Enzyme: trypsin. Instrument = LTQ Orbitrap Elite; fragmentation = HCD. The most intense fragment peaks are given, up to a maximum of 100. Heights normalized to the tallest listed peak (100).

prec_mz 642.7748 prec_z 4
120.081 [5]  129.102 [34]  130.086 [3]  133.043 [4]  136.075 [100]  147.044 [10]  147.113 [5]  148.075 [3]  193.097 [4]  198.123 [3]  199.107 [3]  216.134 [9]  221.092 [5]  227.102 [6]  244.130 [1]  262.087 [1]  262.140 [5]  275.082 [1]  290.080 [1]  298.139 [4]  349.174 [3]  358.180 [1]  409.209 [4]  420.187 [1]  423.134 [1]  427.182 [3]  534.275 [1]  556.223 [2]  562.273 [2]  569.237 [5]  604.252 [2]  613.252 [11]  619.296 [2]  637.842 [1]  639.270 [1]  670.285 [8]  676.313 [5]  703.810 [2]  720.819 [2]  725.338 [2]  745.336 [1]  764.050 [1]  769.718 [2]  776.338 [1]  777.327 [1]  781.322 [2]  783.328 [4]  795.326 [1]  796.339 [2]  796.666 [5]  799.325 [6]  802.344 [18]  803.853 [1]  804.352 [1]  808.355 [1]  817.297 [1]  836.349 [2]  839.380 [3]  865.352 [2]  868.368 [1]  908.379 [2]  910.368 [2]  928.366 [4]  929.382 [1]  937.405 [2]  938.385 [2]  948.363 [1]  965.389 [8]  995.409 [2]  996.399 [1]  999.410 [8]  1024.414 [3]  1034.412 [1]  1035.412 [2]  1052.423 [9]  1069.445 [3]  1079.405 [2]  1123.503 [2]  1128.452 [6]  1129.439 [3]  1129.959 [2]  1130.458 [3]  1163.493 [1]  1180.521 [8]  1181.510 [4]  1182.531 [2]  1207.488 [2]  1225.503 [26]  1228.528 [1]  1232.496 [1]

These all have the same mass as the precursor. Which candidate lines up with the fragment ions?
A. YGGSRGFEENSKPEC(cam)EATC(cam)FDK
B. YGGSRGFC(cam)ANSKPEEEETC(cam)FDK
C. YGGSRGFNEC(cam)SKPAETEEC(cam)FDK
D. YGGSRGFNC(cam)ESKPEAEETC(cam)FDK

YGGSRGFNC(cam)ESKPEAEETC(cam)FDK, labeled D.

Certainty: near certain, 99%
Peak assignments: 136.075 = immonium Y, 129.102 = y1-H2O, 1225.503 = y10, 802.344 = y21^3, 613.252 = y10^2, 216.134 = int SK, 670.285 = y5, 999.410 = b9, 799.325 = y6, 1128.452 = b10, 227.102 = int PE, 262.140 = y2, 120.081 = immonium F, 569.237 = y4, 147.113 = y1, 221.092 = b2, 409.209 = y3, 133.043 = immonium C(cam), 193.097 = a2, 783.328 = y20^3, 928.366 = y7, 298.139 = int PEA, 839.380 = b8, 199.107 = int PE-CO, 427.182 = int PEAE, 130.086 = y1-NH3, 198.123 = int SK-H2O, 1024.414 = y17^2, 720.819 = b13^2, 725.338 = b7, 910.368 = y7-H2O, 781.322 = y6-H2O, 1207.488 = y10-H2O, 604.252 = y10-H2O^2, 865.352 = y14^2, 556.223 = b10-NH3^2, 358.180 = int GGSR, 423.134 = int C(cam)FD, 290.080 = int C(cam)E, 244.130 = y2-H2O, 275.082 = int NC(cam), 262.087 = int TC(cam), 420.187 = b8^2, 776.338 = b14-H2O^2